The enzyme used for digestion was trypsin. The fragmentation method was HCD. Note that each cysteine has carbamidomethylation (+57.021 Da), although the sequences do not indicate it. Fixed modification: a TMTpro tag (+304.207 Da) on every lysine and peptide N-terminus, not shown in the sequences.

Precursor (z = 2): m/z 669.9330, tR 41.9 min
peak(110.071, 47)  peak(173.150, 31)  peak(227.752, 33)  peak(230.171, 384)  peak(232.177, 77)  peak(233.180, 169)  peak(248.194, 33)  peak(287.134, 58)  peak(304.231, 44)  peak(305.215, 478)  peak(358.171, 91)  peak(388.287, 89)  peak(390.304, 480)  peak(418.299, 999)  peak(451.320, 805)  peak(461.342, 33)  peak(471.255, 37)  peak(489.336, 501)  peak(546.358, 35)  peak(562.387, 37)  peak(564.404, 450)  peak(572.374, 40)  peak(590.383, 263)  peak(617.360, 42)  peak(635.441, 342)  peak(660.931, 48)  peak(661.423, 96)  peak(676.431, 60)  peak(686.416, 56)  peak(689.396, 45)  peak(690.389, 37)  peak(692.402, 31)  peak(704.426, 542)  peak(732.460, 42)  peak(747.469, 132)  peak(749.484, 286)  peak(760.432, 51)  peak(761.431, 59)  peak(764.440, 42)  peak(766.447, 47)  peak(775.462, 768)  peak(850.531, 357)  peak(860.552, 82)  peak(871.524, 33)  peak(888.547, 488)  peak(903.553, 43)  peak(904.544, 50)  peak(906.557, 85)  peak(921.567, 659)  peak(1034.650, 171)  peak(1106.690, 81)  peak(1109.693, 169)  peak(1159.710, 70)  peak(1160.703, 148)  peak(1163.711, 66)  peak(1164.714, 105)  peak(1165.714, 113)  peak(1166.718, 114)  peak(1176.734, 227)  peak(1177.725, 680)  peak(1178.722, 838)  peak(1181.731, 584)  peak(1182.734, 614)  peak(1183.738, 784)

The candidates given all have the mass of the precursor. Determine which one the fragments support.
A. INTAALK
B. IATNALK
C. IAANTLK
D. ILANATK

Chosen: B (IATNALK). Ion types: b and y; matched: 8 for A, 12 for B, 8 for C and 4 for D.

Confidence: confident
Marked peaks: y1 at 451.320; y2 at 564.404; y3 at 635.441; y4 at 749.484; y5 at 850.531; y6 at 921.567; b1 at 418.299; b2 at 489.336; b3 at 590.383; b4 at 704.426; b5 at 775.462; b6 at 888.547; y4-NH3 at 732.460; y6-H2O at 903.553; y6-NH3 at 904.544; b3-H2O at 572.374; b4-H2O at 686.416; b6-NH3 at 871.524; a1 at 390.304; a2 at 461.342; a3 at 562.387; a4 at 676.431; a5 at 747.469; a6 at 860.552; p-H2O^2 at 660.931; p-NH3^2 at 661.423; int(ATN) at 287.134; int(ATNA) at 358.171; intact tag at 305.215